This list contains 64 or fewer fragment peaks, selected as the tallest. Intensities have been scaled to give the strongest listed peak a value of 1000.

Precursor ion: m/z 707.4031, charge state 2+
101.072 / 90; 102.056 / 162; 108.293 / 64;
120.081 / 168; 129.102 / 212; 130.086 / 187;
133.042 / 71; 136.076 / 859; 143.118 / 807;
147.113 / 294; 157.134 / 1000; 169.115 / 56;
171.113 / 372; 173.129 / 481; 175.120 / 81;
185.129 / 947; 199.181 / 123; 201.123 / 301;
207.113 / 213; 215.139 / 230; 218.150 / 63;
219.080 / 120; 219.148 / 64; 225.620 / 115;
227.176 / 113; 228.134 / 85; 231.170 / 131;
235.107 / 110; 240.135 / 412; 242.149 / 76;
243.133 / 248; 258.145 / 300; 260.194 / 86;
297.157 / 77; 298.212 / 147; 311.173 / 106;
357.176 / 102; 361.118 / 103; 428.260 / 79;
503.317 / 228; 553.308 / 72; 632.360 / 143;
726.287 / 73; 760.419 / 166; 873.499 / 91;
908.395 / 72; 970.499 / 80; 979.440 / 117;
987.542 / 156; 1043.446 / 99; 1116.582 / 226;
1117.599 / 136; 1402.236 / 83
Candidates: {"ALLENLQEGSVIK": "high, 99%"}
Modifications: none
Chemical formula: C62H108N16O21
Calculated mass: 1412.7875 Da
Error: +2.9 ppm
Cleavages seen: 9 of 12
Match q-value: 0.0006
Measured neutral mass: 1412.792 Da
Ion assignments:
101.072 / 90 = immonium Q; 102.056 / 162 = immonium E; 108.293 / 64 = unknown;
120.081 / 168 = unknown; 129.102 / 212 = y1-18; 130.086 / 187 = y1-17;
133.042 / 71 = unknown; 136.076 / 859 = unknown; 143.118 / 807 = unknown;
147.113 / 294 = y1; 157.134 / 1000 = a2; 169.115 / 56 = unknown;
171.113 / 372 = unknown; 173.129 / 481 = unknown; 175.120 / 81 = unknown;
185.129 / 947 = b2; 199.181 / 123 = unknown; 201.123 / 301 = unknown;
207.113 / 213 = unknown; 215.139 / 230 = unknown; 218.150 / 63 = unknown;
219.080 / 120 = unknown; 219.148 / 64 = unknown; 225.620 / 115 = unknown;
227.176 / 113 = unknown; 228.134 / 85 = unknown; 231.170 / 131 = unknown;
235.107 / 110 = unknown; 240.135 / 412 = unknown; 242.149 / 76 = unknown;
243.133 / 248 = unknown; 258.145 / 300 = unknown; 260.194 / 86 = y2;
297.157 / 77 = unknown; 298.212 / 147 = b3; 311.173 / 106 = unknown;
357.176 / 102 = internal-LEN; 361.118 / 103 = unknown; 428.260 / 79 = unknown;
503.317 / 228 = y5; 553.308 / 72 = unknown; 632.360 / 143 = y6;
726.287 / 73 = unknown; 760.419 / 166 = y7; 873.499 / 91 = y8;
908.395 / 72 = unknown; 970.499 / 80 = unknown; 979.440 / 117 = unknown;
987.542 / 156 = y9; 1043.446 / 99 = unknown; 1116.582 / 226 = y10;
1117.599 / 136 = y10 M+1; 1402.236 / 83 = unknown

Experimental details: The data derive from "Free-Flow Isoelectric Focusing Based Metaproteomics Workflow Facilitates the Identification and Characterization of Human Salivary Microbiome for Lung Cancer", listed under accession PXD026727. A metaproteomics workflow combining differential centrifugation, filtration and free-flow isoelectric focusing (FFIEF) was developed to reduce host interference and enrich low-abundant bacteria in saliva. Pooled saliva microbiome samples from healthy subjects and lung cancer patients were fractionated into 8 FFIEF fractions and compared to characterise lung cancer-associated bacteria and functions. Protease for the digest: trypsin. How were the spectra acquired? On Q Exactive Plus, using HCD.